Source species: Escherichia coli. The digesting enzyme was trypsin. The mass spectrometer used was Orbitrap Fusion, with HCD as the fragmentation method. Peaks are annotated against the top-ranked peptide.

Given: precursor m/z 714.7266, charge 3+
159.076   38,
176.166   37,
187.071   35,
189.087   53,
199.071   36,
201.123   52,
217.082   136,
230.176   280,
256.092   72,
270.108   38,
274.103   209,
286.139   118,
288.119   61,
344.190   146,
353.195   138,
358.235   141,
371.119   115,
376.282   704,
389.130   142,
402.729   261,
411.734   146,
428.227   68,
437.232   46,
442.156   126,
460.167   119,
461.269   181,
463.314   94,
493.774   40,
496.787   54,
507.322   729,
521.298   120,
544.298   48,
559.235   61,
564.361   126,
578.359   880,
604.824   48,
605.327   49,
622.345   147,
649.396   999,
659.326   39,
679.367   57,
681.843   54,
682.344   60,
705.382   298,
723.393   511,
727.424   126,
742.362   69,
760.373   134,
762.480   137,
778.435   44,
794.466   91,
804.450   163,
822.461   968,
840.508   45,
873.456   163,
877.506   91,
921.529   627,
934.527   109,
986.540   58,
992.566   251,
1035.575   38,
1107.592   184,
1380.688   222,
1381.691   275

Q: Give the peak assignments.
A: 159.076 TG internal, 187.071 AD internal, 189.087 DT-CO internal, 199.071 DT-H2O internal, 201.123 TV internal, 217.082 DT internal, 256.092 DTG-H2O internal, 270.108 ADT-H2O internal, 274.103 DTG internal, 286.139 VAD internal, 288.119 ADT internal, 358.235 b_1, 376.282 y_1, 389.130 DTGD internal, 507.322 y_2, 521.298 b_2, 578.359 y_3, 605.327 b_3-NH3, 622.345 b_3, 649.396 y_4, 705.382 b_4-H2O, 723.393 b_4, 762.480 y_5, 794.466 a_5, 804.450 b_5-H2O, 822.461 b_5, 877.506 y_6, 921.529 b_6, 934.527 y_7, 992.566 b_7, 1035.575 y_8, 1107.592 b_8, 1380.688 b_11, 1381.691 b_11 isotope

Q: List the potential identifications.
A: [TMT6plex]-QYTTVVADTGDIAAMK[TMT6plex] (confidence 99%)

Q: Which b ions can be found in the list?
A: b1, b2, b3, b4, b5, b6, b7, b8 and b11.

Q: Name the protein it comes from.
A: Transaldolase B (talB, P0A871), residues 10 to 25.